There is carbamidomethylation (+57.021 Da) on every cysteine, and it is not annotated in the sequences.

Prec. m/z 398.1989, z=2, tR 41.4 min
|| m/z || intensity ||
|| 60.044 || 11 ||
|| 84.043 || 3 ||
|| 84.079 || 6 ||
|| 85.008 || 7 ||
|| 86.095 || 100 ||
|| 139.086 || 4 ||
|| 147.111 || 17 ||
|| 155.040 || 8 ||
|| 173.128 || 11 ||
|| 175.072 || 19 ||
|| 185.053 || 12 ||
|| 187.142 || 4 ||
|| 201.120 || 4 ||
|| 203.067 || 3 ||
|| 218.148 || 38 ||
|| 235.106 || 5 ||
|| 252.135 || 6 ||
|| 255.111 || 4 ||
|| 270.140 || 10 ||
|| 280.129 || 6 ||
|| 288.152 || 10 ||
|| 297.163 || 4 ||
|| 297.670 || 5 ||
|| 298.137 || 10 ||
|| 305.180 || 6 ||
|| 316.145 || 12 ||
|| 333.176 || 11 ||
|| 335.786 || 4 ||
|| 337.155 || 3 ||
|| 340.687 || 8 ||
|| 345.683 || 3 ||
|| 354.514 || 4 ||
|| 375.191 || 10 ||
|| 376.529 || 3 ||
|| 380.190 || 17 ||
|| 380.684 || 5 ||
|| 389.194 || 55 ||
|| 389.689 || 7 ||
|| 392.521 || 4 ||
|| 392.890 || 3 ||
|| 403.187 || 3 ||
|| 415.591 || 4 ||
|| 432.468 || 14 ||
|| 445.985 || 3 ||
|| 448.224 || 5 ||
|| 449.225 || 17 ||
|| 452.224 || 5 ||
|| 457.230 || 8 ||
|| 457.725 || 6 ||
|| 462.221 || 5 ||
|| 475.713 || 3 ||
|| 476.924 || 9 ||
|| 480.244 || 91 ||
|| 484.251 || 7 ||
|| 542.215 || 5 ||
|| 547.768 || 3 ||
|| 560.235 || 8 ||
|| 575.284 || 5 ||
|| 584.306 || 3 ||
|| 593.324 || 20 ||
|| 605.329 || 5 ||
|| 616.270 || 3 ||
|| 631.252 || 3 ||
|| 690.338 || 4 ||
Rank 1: [+27.9949]-SSIFDAK (confidence 0.55); else SS[+27.9949]IFDAK (confidence 0.25); else S[+27.9949]SIFDAK (confidence 0.05)
Neutral mass: 794.383 Da
Identified fragments, taking the likeliest candidate: 147.111 -> y1; 218.148 -> y2; 333.176 -> y3; 480.244 -> y4; 593.324 -> y5; 297.163 -> y5++; 340.687 -> y6++; 203.067 -> b2; 316.145 -> b3; 201.120 -> y2-NH3; 185.053 -> b2-H2O; 298.137 -> b3-H2O; 560.235 -> b5-H2O; 175.072 -> a2; 288.152 -> a3; 389.194 -> precursor-H2O++; 389.689 -> precursor-NH3++; 60.044 -> imm. S; 84.079 -> imm. K-NH3; 86.095 -> imm. L/I

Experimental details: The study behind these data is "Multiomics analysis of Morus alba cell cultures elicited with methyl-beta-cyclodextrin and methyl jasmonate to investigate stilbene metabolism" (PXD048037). Species: Morus alba. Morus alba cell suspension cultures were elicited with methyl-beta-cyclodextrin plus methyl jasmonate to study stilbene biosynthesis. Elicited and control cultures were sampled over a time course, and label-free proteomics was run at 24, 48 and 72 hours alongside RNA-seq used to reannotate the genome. Experimental condition: material: suspension culture cells; extract: total protein, phenol extraction, tryptic digest. Protease: trypsin. For these measurements the instrument was 6550 iFunnel Q-TOF LC/MS and fragmentation was done by CID.